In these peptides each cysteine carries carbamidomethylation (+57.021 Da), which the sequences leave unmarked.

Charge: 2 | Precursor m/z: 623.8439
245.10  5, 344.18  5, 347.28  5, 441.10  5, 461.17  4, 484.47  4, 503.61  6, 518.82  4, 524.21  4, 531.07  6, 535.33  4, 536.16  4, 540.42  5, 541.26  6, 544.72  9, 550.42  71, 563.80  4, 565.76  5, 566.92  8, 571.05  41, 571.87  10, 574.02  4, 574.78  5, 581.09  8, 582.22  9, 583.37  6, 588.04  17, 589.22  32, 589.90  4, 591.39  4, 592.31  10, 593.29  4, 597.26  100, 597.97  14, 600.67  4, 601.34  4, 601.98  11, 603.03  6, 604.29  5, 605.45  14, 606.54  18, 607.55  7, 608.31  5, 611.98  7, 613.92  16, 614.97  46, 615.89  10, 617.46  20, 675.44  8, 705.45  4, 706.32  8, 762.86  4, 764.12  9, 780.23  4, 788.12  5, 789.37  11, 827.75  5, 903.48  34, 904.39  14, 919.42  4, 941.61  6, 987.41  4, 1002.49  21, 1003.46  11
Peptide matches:
* FPVNNTLNSLK (prob. 0.99)
Calculated monoisotopic mass: 1245.6717 Da | Precursor mass error: +1.2 ppm | Backbone bonds with an ion: 8 of 10 | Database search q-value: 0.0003 | Observed mass: 1245.673 Da
Fragment ions: 245.10 b2, 344.18 b3, 347.28 y3, 441.10 b4-NH3, 461.17 y4, 550.42 y10^2, 614.97 precursor-H2O^2, 675.44 y6, 789.37 y7, 903.48 y8, 904.39 y8 isotope, 987.41 b9, 1002.49 y9, 1003.46 y9 isotope

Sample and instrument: Sample origin: Eubacterium limosum. The sample: strain: ATCC 8486; genome: CP019962.1; material: cells; treatment: gamma-butyrobetaine as growth substrate; dose: 50 mM; medium: defined anaerobic low salt medium. Protein digestion was performed with trypsin. Note that the instrument was Orbitrap Fusion. Low-resolution MS/MS; allow 0.5 m/z on fragment masses.